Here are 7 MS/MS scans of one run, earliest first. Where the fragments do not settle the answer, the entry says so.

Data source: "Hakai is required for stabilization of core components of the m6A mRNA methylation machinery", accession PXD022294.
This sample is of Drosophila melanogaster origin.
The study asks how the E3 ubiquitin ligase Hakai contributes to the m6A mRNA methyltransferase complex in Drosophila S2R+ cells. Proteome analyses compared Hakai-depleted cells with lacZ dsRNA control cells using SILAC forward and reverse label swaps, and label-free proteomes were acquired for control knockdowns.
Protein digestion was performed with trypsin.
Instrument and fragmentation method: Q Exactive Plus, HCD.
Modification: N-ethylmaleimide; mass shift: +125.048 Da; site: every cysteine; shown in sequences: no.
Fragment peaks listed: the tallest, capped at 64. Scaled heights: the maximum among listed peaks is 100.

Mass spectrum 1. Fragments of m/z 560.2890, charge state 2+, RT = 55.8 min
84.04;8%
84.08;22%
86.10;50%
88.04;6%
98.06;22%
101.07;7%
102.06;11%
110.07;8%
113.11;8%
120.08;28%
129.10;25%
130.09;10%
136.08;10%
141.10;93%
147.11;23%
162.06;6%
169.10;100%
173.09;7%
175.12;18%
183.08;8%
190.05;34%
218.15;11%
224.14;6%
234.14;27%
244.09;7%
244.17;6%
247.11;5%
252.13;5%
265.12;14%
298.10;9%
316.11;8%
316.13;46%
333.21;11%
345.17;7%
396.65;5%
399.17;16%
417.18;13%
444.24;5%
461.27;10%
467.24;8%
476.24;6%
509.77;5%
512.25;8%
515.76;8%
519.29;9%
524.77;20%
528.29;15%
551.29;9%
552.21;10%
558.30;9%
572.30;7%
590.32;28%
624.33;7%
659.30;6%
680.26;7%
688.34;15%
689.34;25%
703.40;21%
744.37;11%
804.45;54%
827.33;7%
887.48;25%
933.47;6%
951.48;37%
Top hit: [+26.0157]-AAM[+15.9949]TIEQVSK
Reliability: high
Monoisotopic mass: 1118.5642 Da
Assignments: 169.10 = b2, 141.10 = a2, 804.45 = y7, 86.10 = immonium L/I, 316.13 = b3, 951.48 = y8, 590.32 = y5, 234.14 = y2, 129.10 = y1-H2O, 887.48 = y8-CH4SO, 147.11 = y1, 84.08 = immonium K-NH3, 98.06 = b1, 703.40 = y6, 399.17 = b4-H2O, 528.29 = p-CH4SO 2+, 417.18 = b4, 333.21 = y3, 102.06 = immonium E, 461.27 = y4, 130.09 = y1-NH3, 551.29 = p-H2O 2+, 84.04 = immonium E-H2O, 512.25 = b5-H2O, 467.24 = y8-H2O 2+, 101.07 = immonium Q, 572.30 = y5-H2O, 659.30 = b6, 933.47 = y8-H2O, 476.24 = y8 2+, 252.13 = b3-CH4SO, 444.24 = y4-NH3

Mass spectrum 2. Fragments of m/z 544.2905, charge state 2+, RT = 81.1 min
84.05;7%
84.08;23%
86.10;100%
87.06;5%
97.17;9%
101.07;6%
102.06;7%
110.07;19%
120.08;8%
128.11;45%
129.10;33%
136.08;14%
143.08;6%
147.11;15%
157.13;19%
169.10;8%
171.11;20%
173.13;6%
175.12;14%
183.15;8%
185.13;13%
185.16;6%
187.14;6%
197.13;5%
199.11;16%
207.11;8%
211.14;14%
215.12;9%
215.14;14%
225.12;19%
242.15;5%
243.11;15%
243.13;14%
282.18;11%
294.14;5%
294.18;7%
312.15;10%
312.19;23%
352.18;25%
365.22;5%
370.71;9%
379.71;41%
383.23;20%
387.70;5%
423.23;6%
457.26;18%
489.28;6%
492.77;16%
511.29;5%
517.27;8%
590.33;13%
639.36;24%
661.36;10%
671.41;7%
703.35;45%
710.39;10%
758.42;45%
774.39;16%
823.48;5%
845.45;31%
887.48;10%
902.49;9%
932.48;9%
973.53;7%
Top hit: TPLAPM[+15.9949]IGNR with an M+2 precursor
Reliability: high
Elemental formula: C46H80N14O14S
Monoisotopic mass: 1084.5699 Da
Assignments: 86.10 = immonium L/I, 703.35 = y6, 352.18 = y6 2+, 639.36 = y6-CH4SO, 312.19 = b3, 171.11 = a2, 383.23 = b4, 492.77 = y9 2+, 774.39 = y7, 199.11 = b2, 175.12 = y1, 282.18 = int. PLA, 887.48 = y8, 710.39 = y7-CH4SO, 294.18 = b3-H2O, 387.70 = y7 2+, 511.29 = p-CH4SO 2+, 87.06 = immonium N, 823.48 = y8-CH4SO, 365.22 = b4-H2O

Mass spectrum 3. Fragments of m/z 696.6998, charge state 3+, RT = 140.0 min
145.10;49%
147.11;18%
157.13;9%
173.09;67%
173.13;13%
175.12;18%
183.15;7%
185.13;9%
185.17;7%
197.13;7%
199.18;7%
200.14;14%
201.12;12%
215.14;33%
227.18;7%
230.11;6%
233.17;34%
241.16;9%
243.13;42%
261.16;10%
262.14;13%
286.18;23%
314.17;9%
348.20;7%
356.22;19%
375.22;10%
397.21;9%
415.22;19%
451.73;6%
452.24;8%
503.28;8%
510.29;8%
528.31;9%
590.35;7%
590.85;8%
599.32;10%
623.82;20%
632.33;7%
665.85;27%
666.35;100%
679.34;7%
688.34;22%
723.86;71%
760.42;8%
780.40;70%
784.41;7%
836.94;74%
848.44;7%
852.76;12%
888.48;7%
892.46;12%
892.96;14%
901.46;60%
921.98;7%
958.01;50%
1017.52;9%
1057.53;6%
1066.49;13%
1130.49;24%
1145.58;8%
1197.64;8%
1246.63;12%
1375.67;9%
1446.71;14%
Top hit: TALELLAETQEQKEQLDK with an M+1 precursor
Reliability: very high
Elemental formula: C89H151N23O34
Monoisotopic mass: 2086.0794 Da
Assignments: 836.94 = y14 2+, 723.86 = y12 2+, 780.40 = y13 2+, 173.09 = b2, 901.46 = y15 2+, 958.01 = y16 2+, 145.10 = a2, 243.13 = int. LE, 215.14 = int. LE-CO, 286.18 = b3, 688.34 = y11 2+, 623.82 = y10 2+, 356.22 = int. LEL, 415.22 = b4, 147.11 = y1, 1446.71 = y12, 892.96 = y15-NH3 2+, 262.14 = y2, 1246.63 = y10, 892.46 = y15-H2O 2+, 375.22 = y3, 528.31 = b5, 185.13 = int. AL, 157.13 = int. AL-CO, 314.17 = int. ALE, 1375.67 = y11, 1017.52 = y8, 397.21 = b4-H2O, 503.28 = y4, 510.29 = b5-H2O, 760.42 = y6, 1145.58 = y9, 888.48 = y7, 632.33 = y5, 679.34 = y11-H2O 2+, 199.18 = int. LL-CO, 227.18 = int. LL, 230.11 = int. TQ

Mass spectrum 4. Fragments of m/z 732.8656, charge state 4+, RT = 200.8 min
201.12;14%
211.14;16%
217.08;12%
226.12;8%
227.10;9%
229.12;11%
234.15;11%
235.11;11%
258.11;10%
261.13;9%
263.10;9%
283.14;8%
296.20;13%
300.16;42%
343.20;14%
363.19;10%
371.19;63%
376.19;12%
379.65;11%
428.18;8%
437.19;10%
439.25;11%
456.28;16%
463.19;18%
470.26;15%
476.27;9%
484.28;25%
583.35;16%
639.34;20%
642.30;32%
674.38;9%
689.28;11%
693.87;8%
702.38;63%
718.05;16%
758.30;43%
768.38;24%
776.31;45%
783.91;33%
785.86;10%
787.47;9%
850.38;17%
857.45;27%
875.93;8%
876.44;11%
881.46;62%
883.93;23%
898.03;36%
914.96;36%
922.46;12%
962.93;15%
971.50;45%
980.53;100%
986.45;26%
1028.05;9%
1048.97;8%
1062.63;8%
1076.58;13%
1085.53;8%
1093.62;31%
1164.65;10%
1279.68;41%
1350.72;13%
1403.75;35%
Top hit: LM[+15.9949]SDPESPIIDFYPEDFKIDLNGKK with an M+1 precursor
Reliability: very high
Elemental formula: C133H203N29O43S
Monoisotopic mass: 2926.4310 Da
Assignments: 702.38 = y12 2+, 776.31 = b7, 971.50 = y16 2+, 758.30 = b7-H2O, 914.96 = y15 2+, 1403.75 = y12, 783.91 = y13 2+, 857.45 = y14 2+, 986.45 = b9, 463.19 = b4, 718.05 = y18 3+, 376.19 = int. IDF, 689.28 = b6, 439.25 = int. PIID, 674.38 = y6, 1028.05 = y17 2+, 787.47 = y7, 261.13 = b2, 1062.63 = y9, 693.87 = y12-NH3 2+

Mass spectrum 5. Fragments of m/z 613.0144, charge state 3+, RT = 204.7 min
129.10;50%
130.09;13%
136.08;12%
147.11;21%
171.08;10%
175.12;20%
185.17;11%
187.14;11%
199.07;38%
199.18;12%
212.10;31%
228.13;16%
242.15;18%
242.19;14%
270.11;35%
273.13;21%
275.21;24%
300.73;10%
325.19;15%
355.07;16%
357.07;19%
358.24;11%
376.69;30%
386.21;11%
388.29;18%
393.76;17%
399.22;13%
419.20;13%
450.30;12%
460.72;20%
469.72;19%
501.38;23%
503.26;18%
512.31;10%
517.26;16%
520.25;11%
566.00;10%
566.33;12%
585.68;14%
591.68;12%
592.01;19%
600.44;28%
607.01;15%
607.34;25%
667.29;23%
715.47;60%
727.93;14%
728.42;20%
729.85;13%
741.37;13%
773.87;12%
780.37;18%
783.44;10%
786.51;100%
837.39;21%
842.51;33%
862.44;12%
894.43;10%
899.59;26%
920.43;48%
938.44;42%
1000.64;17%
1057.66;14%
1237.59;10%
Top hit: [+26.0157]-DGALHM[+15.9949]IGTLADVLLKK
Reliability: high
Monoisotopic mass: 1836.0179 Da
Assignments: 786.51 = y7, 715.47 = y6, 129.10 = y1-H2O, 920.43 = b9-H2O, 938.44 = b9, 199.07 = b2, 270.11 = b3, 600.44 = y5, 899.59 = y8, 607.34 = p-H2O 3+ 13C, 275.21 = y2, 501.38 = y4, 667.29 = b6, 147.11 = y1, 837.39 = b8, 728.42 = y13 2+ 13C, 460.72 = b9-H2O 2+, 469.72 = b9 2+, 592.01 = p-CH4SO 3+ 13C, 780.37 = b7, 388.29 = y3, 242.15 = int. GAL, 393.76 = y7 2+, 1000.64 = y9, 517.26 = b10-H2O 2+, 607.01 = p-H2O 3+, 727.93 = y13 2+, 1057.66 = y10, 242.19 = int. LK, 399.22 = int. LADV, 130.09 = y1-NH3, 419.20 = b8 2+, 450.30 = y8 2+, 566.33 = y16 3+ 13C, 591.68 = p-CH4SO 3+, 358.24 = y6 2+, 520.25 = b5, 566.00 = y16 3+, 1237.59 = b12, 300.73 = y5 2+, 171.08 = a2

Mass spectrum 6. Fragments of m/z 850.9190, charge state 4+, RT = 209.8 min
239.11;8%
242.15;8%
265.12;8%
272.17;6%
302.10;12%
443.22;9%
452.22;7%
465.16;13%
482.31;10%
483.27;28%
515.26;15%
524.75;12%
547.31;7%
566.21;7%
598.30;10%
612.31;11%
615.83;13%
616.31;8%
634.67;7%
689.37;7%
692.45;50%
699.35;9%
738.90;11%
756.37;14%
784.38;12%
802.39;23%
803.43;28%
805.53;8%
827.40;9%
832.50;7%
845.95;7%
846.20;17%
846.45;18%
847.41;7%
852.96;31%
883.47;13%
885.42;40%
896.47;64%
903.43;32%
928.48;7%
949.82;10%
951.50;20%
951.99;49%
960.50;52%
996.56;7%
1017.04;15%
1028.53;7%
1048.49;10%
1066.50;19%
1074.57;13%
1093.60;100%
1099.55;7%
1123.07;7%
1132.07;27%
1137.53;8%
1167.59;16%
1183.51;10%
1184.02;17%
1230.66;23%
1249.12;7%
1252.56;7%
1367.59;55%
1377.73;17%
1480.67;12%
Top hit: HTLYTWTYADDIQSVEVFHPLGTIEPNPR with an M+1 precursor
Reliability: very high
Elemental formula: C156H227N39O47
Monoisotopic mass: 3398.6572 Da
Assignments: 1093.60 = y10, 896.47 = y16 2+, 1367.59 = b11, 960.50 = y17 2+, 951.99 = y17-NH3 2+, 885.42 = b7-H2O, 903.43 = b7, 852.96 = y15 2+, 803.43 = y14 2+, 483.27 = y4, 1132.07 = y20 2+, 1230.66 = y11, 802.39 = b6, 951.50 = y17-H2O 2+, 1066.50 = b8, 1377.73 = y12, 1167.59 = y21 2+, 515.26 = b4, 1017.04 = y18 2+, 615.83 = y11 2+, 883.47 = y8, 465.16 = int. YADD, 1074.57 = y19 2+, 1480.67 = b12, 524.75 = b8-H2O 2+, 784.38 = b6-H2O, 302.10 = int. ADD, 612.31 = y5, 738.90 = y13 2+, 598.30 = b5-H2O, 1048.49 = b8-H2O, 443.22 = b7-H2O 2+, 242.15 = int. IQ, 239.11 = b2, 616.31 = b5, 265.12 = int. YT, 1137.53 = b9, 547.31 = y10 2+, 1252.56 = b10, 1123.07 = y20-H2O 2+, 689.37 = y12 2+, 996.56 = y9, 452.22 = b7 2+, 1249.12 = y22 2+, 272.17 = y2

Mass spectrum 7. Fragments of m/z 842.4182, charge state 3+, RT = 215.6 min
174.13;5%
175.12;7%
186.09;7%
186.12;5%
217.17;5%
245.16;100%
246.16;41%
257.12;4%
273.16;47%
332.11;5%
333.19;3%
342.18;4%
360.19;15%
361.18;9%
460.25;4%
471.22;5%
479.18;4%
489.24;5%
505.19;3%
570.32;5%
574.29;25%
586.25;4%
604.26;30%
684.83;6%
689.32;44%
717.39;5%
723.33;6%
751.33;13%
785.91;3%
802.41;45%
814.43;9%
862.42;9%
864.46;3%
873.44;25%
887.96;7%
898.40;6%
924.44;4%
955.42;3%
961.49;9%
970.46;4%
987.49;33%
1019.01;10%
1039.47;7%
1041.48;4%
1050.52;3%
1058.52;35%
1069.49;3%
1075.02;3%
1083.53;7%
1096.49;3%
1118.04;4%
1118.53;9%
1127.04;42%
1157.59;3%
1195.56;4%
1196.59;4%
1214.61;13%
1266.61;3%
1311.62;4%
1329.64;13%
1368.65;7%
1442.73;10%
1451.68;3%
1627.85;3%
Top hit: [+26.0157]-VFSEDFFGKLDGVANALDNVDAR
Reliability: moderate
Assignments: 245.16 = a2, 273.16 = b2, 802.41 = y7, 689.32 = y6, 1127.04 = y21 2+, 246.16 = y2, 1058.52 = y10, 987.49 = y9, 604.26 = b5, 873.44 = y8, 574.29 = y5, 360.19 = b3, 1214.61 = y12, 751.33 = b6, 1329.64 = y13, 1019.01 = y19 2+, 1442.73 = y14, 1118.53 = y21-NH3 2+, 814.43 = y16 2+, 361.18 = y3, 961.49 = y18 2+, 862.42 = b16 2+, 186.09 = int. AN, 887.96 = y17 2+, 175.12 = y1, 1368.65 = b12, 898.40 = b7, 723.33 = a6, 684.83 = b12 2+, 471.22 = b4-H2O, 332.11 = int. SED, 489.24 = b4, 186.12 = int. GK, 1311.62 = b11, 460.25 = y4, 342.18 = b3-H2O, 1196.59 = b10, 1118.04 = y21-H2O 2+, 970.46 = y9-NH3, 586.25 = b5-H2O, 479.18 = int. FSED, 257.12 = int. ANA, 1157.59 = y11, 1075.02 = y20-NH3 2+, 955.42 = b8, 785.91 = y15 2+, 333.19 = int. FGK, 1627.85 = y16